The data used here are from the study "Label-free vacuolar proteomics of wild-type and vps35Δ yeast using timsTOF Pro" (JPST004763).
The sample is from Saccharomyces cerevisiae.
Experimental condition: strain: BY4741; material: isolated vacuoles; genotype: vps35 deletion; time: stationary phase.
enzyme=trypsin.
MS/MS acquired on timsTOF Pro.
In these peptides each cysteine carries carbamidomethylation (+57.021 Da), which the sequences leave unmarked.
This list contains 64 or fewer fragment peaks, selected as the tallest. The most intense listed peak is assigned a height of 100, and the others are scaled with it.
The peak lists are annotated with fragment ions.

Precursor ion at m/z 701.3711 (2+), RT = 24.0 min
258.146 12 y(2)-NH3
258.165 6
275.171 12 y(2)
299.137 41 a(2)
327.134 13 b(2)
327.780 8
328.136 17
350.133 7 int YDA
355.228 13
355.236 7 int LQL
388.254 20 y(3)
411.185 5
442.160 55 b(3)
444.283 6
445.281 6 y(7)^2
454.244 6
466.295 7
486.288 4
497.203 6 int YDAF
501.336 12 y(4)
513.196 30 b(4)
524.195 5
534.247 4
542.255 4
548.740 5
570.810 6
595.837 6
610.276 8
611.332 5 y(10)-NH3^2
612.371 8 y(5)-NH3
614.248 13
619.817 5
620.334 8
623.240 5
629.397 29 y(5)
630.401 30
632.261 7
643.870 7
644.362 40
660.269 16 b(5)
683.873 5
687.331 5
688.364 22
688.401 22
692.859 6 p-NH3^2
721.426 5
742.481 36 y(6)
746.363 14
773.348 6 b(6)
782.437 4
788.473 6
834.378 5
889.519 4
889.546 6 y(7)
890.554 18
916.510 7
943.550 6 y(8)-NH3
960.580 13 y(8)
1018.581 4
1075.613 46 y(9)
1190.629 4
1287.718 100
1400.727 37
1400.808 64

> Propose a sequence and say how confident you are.
YYDAFLQLLQK
How sure: 0.99
Other contenders: none close

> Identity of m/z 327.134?
m/z 327.134 = b(2); the first 2 residues (YY), charge 1+.

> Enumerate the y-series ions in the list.
y2, y3, y4, y5, y6, y7, y8 and y9.